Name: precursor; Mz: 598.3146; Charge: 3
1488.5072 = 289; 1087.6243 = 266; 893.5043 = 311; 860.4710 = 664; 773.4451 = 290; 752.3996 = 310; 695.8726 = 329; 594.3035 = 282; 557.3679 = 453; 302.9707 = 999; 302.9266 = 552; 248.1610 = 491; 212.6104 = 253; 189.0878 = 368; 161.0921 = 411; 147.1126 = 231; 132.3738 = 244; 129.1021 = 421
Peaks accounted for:
y1-H2O	129.10
y1	147.11
a2	161.09
b2	189.09
y2	248.16
y5	557.37
y14++	752.40
y7	773.45
y8	860.47
Best match: TSTNSSKNLSESPVITK
Posterior probability: 0.90
Other possibilities: none
Elemental formula: C74H129N21O30 | Monoisotopic mass: 1791.9214 Da | Precursor mass error: +0.3 ppm | Explained intensity: 51% | Bond coverage: 7 of 16 | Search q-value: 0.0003 | Protein's organism: Homo sapiens | Precursor neutral mass: 1791.922 Da | Stretches of unproven order: T1-S2, N4-L9, E11-S12, P13-I15

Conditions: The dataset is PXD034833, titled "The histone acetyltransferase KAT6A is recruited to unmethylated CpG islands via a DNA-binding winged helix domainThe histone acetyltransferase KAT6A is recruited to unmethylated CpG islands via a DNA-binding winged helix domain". Material from Homo sapiens was analysed. Sample details: strain: HEK293; material: cells; extract: FLAG immunoprecipitation. The proteins had been digested by trypsin. Precursors were fragmented using HCD; instrument: Q Exactive HF.